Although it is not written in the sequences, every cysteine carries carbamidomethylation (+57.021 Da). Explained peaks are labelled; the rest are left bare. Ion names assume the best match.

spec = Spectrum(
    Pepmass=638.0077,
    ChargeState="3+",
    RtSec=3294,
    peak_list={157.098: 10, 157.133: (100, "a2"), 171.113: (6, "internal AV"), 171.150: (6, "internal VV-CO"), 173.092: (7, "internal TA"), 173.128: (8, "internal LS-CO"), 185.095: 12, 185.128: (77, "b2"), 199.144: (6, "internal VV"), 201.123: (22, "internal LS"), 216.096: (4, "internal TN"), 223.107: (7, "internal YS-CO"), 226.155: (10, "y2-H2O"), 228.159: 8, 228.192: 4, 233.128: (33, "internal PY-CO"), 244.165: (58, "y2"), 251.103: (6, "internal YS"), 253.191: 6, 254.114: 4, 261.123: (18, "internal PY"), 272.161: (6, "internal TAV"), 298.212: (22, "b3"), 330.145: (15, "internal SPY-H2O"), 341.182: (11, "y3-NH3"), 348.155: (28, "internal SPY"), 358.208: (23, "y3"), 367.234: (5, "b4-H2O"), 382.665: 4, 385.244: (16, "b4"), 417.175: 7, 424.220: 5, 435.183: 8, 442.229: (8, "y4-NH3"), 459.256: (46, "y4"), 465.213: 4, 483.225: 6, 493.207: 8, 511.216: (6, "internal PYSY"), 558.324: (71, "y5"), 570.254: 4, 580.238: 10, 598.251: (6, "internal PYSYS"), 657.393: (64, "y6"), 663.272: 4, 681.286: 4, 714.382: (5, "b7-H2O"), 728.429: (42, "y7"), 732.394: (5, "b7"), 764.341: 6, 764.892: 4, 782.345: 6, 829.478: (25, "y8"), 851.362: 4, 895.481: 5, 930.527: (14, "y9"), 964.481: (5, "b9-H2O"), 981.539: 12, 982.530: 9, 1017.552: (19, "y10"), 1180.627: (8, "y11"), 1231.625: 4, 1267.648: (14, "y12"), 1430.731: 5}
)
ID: ALLSPYSYSTTAVVTNPK
Chance of being right: 0.99
Modified residues: none | Elemental formula: C87H138N20O28 | Calculated mass: 1910.9989 Da | Precursor error: +1.2 ppm | Cleavages seen: 14 of 17 | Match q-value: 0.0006 | From protein: Transthyretin (TTR, P02766)

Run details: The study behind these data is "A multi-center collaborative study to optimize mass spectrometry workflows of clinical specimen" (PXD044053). The analysed material came from Homo sapiens. Protein digestion was performed with trypsin. Fragmentation was done with HCD.